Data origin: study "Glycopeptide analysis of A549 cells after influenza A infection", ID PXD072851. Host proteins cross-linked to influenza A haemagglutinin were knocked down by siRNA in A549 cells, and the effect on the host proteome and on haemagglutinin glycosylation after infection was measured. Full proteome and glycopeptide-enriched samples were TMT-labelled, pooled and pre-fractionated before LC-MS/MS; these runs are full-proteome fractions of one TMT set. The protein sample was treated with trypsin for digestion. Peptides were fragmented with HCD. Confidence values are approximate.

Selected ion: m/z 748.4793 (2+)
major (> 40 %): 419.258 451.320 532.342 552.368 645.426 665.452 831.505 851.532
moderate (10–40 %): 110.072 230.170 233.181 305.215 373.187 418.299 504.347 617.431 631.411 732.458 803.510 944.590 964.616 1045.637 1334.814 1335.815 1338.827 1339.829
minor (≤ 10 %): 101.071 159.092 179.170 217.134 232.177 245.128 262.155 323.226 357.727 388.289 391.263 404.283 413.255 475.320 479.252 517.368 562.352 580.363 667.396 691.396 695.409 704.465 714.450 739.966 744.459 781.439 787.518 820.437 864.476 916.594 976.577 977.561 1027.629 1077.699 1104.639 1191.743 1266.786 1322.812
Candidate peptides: {"[TMTpro]-NLLWLTK[TMTpro]": "55%", "[TMTpro]-NLLWITK[TMTpro]": "20%", "[TMTpro]-NLIWLTK[TMTpro]": "20%"}
Labelled peaks for the first candidate: b3 at 645.426, b2 at 532.342, b1 at 419.258, y2 at 552.368, y1 at 451.320, b4 at 831.505, y3 at 665.452, y4 at 851.532, b5 at 944.590, a2 at 504.347, whole tag at 305.215, a4 at 803.510, a3 at 617.431, y5 at 964.616, b6 at 1045.637, y6 at 1077.699, a1 at 391.263, immonium W at 159.092, parent-NH3++ at 739.966, b6-H2O at 1027.629, internal LLW at 413.255, a5 at 916.594